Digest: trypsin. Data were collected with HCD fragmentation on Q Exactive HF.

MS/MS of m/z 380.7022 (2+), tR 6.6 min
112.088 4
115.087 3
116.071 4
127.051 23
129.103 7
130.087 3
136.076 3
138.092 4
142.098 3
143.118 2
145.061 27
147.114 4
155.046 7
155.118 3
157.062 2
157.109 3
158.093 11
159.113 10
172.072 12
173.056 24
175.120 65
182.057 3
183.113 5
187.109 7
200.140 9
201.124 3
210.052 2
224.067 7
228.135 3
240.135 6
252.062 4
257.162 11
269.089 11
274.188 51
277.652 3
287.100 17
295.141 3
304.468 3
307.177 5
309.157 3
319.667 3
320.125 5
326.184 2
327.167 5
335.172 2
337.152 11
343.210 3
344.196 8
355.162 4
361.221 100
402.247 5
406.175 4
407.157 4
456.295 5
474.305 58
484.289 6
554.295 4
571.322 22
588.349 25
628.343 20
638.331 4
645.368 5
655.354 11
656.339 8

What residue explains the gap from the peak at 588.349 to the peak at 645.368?
The difference is 57.019, which corresponds to glycine (G), residue mass 57.021.

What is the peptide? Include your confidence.
DGNLSVR
Match confidence: secure, 99%
Close rivals: none found

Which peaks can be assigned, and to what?
y1 175.12
y2 274.19
y3 361.22
y4 474.31
y5 588.35
y6 645.37
b2 173.06
b3 287.10
y1-18 157.11
y1-17 158.09
y2-17 257.16
y3-18 343.21
y3-17 344.20
y4-18 456.30
y5-17 571.32
y6-17 628.34
b2-18 155.05
b3-18 269.09
a2 145.06
internal SV-28 159.11
internal GN 172.07
internal LS-18 183.11
internal SV 187.11
internal NL-28 200.14
internal LS 201.12
internal NL 228.14
Imm-R-17 112.09